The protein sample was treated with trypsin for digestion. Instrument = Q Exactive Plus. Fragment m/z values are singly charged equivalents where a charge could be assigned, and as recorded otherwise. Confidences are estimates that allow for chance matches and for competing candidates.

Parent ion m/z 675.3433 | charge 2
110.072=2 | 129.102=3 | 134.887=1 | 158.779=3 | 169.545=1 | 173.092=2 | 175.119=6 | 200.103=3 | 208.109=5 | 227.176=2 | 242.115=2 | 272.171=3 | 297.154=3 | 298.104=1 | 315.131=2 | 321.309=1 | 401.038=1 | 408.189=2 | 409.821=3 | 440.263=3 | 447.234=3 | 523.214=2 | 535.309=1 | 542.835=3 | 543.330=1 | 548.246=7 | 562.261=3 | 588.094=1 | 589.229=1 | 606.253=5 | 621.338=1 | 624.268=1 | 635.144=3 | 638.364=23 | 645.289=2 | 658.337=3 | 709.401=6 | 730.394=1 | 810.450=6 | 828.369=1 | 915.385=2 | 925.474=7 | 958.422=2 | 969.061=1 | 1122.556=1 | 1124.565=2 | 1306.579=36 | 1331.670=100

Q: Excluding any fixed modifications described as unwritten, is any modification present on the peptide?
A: No modification to report.

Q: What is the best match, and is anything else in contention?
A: QPAQDTAPTPAPR (almost certain, 99%)

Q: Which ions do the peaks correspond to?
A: 638.364 (y_6), 925.474 (y_9), 175.119 (y_1), 709.401 (y_7), 810.450 (y_8), 208.109 (b_2-H2O), 272.171 (y_2), 440.263 (y_4), 297.154 (b_3), 1124.565 (y_11), 408.189 (b_4-NH3), 523.214 (b_5-NH3), 315.131 (AQD internal), 624.268 (b_6-NH3), 621.338 (y_6-NH3)